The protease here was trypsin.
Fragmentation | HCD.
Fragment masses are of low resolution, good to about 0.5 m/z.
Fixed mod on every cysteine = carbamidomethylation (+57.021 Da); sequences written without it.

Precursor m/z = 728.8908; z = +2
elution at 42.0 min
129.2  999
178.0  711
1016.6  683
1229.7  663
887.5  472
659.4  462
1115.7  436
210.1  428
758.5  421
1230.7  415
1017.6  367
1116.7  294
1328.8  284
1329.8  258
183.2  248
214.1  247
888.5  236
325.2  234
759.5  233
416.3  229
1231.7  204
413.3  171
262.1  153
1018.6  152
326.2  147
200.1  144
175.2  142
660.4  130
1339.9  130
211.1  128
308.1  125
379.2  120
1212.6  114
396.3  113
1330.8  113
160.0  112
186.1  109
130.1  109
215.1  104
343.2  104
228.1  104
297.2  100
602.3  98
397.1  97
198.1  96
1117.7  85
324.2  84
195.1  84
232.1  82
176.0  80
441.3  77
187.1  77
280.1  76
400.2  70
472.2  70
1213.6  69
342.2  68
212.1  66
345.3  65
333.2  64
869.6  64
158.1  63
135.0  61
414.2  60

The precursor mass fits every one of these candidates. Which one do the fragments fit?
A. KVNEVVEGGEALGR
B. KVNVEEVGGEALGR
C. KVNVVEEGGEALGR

KVNVEEVGGEALGR, labeled B.

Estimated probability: 0.99
Peak identities:
- 175.2: y1
- 232.1: y2
- 345.3: y3
- 416.3: y4
- 602.3: y6
- 659.4: y7
- 758.5: y8
- 887.5: y9
- 1016.6: y10
- 1115.7: y11
- 1229.7: y12
- 1328.8: y13
- 228.1: b2
- 342.2: b3
- 441.3: b4
- 158.1: y1-NH3
- 214.1: y2-H2O
- 869.6: y9-H2O
- 1212.6: y12-NH3
- 324.2: b3-H2O
- 325.2: b3-NH3
- 413.3: a4
- 660.4: y7 isotope
- 759.5: y8 isotope
- 888.5: y9 isotope
- 1017.6: y10 isotope
- 1116.7: y11 isotope
- 1213.6: y12-NH3 isotope
- 1230.7: y12 isotope
- 1329.8: y13 isotope